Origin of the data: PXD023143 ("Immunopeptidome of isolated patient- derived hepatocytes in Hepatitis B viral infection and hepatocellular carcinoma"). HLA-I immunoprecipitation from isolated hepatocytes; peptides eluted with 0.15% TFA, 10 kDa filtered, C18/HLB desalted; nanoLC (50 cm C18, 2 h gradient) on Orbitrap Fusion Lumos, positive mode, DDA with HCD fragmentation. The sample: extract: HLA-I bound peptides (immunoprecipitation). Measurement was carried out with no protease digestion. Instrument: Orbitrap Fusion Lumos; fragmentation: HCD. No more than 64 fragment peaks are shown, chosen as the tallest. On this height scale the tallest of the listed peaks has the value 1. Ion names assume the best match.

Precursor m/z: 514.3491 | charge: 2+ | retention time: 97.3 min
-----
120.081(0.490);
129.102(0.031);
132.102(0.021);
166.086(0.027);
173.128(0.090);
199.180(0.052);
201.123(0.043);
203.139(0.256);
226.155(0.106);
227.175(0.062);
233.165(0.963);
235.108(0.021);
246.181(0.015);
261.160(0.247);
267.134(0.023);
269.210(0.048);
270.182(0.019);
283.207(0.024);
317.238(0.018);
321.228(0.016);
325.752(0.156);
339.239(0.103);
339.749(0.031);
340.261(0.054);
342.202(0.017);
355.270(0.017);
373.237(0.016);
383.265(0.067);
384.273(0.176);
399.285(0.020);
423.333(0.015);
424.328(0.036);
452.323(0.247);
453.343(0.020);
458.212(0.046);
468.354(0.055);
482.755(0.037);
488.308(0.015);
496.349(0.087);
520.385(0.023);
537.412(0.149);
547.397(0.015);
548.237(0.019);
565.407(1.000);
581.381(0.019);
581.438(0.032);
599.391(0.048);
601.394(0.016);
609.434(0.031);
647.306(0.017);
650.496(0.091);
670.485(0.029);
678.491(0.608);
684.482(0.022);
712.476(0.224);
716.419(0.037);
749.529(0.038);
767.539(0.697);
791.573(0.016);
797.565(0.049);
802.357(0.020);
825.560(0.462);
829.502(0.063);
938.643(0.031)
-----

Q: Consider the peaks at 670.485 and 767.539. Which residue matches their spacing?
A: Peak-to-peak difference 97.054; matches proline (P), residue mass 97.053.

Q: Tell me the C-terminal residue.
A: Alanine (A).

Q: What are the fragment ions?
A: 120.081 is imm F, 199.180 is LL-28 internal, 203.139 is y_2, 226.155 is PK internal, 227.175 is LL internal, 233.165 is a_2, 261.160 is b_2, 339.239 is LPK internal, 340.261 is LLL internal, 355.270 is KLL internal, 384.273 is y_7(2+), 452.323 is LPKL internal, 453.343 is LLLL internal, 468.354 is KLLL internal, 565.407 is PKLLL internal, 581.381 is b_5-18, 599.391 is b_5, 670.485 is y_6, 678.491 is PKLLLL internal, 684.482 is a_6, 712.476 is b_6, 767.539 is y_7, 797.565 is a_7, 825.560 is b_7, 938.643 is b_8

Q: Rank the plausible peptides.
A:
* FLPKLLLLA (99%)

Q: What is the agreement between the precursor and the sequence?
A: Theory gives m/z 514.3493; the error is then -0.5 ppm.

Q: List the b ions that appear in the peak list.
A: b2, b5, b6, b7 and b8.